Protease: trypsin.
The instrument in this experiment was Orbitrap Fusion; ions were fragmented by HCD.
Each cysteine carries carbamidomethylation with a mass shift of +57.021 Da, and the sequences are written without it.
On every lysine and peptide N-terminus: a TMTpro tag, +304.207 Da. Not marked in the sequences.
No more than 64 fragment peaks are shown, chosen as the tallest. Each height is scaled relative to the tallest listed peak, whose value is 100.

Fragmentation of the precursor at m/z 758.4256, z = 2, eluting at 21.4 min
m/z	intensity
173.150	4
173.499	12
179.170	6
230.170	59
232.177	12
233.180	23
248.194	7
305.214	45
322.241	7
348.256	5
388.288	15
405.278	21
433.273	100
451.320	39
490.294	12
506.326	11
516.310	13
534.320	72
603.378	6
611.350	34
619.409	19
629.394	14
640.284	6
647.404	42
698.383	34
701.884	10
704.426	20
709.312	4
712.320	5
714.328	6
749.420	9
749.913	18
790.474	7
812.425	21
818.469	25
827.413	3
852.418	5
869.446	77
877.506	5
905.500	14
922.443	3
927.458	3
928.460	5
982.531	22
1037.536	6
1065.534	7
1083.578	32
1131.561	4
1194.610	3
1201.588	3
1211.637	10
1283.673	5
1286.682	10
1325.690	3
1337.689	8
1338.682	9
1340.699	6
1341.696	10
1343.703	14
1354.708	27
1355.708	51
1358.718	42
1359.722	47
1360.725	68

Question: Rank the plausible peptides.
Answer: QTIGNSCK 0.99

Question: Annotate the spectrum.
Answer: [(305.214, "tag ion"), (405.278, "a1"), (433.273, "b1"), (451.320, "y1"), (506.326, "a2"), (516.310, "b2-H2O"), (534.320, "b2"), (611.350, "y2"), (619.409, "a3"), (629.394, "b3-H2O"), (647.404, "b3"), (698.383, "y3"), (704.426, "b4"), (749.420, "p-H2O^2"), (749.913, "p-NH3^2"), (790.474, "a5"), (812.425, "y4"), (818.469, "b5"), (852.418, "y5-NH3"), (869.446, "y5"), (877.506, "a6"), (905.500, "b6"), (982.531, "y6"), (1037.536, "a7"), (1065.534, "b7"), (1083.578, "y7")]

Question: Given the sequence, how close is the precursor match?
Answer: A theoretical m/z of 758.4259 puts the error at -0.4 ppm.

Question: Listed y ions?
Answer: y1, y2, y3, y4, y5, y6 and y7.

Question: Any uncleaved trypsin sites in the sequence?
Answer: No.

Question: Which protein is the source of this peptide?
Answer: Eukaryotic translation initiation factor 5 (Eif5, Q07205), residues 116 to 123; number of other genes with the same peptide: 1.